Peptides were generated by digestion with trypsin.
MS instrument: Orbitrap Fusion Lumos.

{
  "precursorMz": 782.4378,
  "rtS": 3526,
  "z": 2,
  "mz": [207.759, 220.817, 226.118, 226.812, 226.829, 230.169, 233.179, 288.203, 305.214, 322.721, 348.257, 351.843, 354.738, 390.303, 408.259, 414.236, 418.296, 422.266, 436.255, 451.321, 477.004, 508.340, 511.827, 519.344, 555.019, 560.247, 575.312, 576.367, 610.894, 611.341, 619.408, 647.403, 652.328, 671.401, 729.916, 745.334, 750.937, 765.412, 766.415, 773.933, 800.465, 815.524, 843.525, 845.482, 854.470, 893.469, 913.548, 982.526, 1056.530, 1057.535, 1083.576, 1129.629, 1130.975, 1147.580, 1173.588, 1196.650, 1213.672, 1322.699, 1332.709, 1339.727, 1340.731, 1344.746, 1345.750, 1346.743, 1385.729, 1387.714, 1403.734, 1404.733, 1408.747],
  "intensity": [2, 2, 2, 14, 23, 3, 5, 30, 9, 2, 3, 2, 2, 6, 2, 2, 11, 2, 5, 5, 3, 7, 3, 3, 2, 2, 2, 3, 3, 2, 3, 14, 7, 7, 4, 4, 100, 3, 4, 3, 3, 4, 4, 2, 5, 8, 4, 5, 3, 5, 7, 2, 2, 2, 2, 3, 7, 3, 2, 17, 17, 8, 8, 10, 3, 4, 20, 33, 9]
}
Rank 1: [TMTpro]-MSELQYGK[TMTpro]
Estimated probability: 90%
Mods: a TMTpro tag on the N-terminus and a TMTpro tag on K8 | Mass error: -0.8 ppm | Explained intensity: 11% | Bonds covered: 6 of 7 | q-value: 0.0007 | Observed mass: 1562.861 Da | Order not fixed by the main ion series: S2-E3
Peak labels: 305.21 = whole tag | 408.26 = a1 | 436.26 = b1 | 451.32 = y1 | 508.34 = y2 | 652.33 = b3 | 671.40 = y3 | 765.41 = b4 | 893.47 = b5 | 1056.53 = b6